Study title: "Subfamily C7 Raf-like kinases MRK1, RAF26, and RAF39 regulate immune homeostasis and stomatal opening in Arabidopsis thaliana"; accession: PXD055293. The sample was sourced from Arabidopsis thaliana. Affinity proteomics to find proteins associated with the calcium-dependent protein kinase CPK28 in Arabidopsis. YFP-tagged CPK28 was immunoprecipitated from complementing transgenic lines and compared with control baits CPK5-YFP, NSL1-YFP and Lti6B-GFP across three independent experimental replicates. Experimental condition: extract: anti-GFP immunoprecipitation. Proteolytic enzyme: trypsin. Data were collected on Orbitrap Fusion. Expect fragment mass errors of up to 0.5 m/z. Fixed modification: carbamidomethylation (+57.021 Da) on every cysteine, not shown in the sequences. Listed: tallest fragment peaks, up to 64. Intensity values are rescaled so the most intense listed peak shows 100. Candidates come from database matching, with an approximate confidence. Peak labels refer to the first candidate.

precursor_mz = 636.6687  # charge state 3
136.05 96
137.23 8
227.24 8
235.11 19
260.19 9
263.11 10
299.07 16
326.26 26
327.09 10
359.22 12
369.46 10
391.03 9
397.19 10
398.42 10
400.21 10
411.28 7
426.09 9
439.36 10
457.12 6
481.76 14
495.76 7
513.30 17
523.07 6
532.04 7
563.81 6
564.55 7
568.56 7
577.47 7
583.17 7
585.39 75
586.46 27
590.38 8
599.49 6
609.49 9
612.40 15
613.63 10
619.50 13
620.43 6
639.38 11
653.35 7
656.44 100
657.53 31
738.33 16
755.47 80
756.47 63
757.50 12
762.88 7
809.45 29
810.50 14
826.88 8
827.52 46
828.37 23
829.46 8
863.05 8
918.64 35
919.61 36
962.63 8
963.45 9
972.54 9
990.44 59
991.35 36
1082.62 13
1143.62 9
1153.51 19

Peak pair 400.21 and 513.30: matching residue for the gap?
Between the peaks lies a gap of 113.09, matching leucine or isoleucine (L/I), for which the residue mass is 113.08.

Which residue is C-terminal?
The residue is lysine (K).

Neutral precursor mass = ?
The expression (m/z − 1.00728) × 3 evaluates to 1906.984 Da.

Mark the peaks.
260.19	y2 +LK
359.22	y3 +V
585.39	y5 +PE
656.44	y6 +A
755.47	y7 +V
918.64	y8 +Y
400.21	b3 +FHD
513.30	b4 +I
612.40	b5 +V
827.52	b8 +GSA
990.44	b9 +Y
495.76	b9++
1153.51	b10 +Y
639.38	y6-NH3
809.45	b8-H2O
972.54	b9-H2O
653.35	b12-H2O++
136.05	Imm-Y
586.46	y5 13C
657.53	y6 13C
810.50	b8-H2O 13C
828.37	b8 13C
991.35	b9 13C

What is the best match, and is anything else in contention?
FHDIVGSAYYVAPEVLK, 99%

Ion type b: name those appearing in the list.
b3, b4, b5, b8, b9 and b10.

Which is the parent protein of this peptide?
Calcium-dependent protein kinase 16 (CPK16, Q7XJR9), residues 268 to 284 (shared; other genes: 6).

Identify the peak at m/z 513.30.
Ion b4 is the peak at m/z 513.30: the first 4 residues (FHDI), charge 1+.

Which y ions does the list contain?
y2, y3, y5, y6, y7 and y8.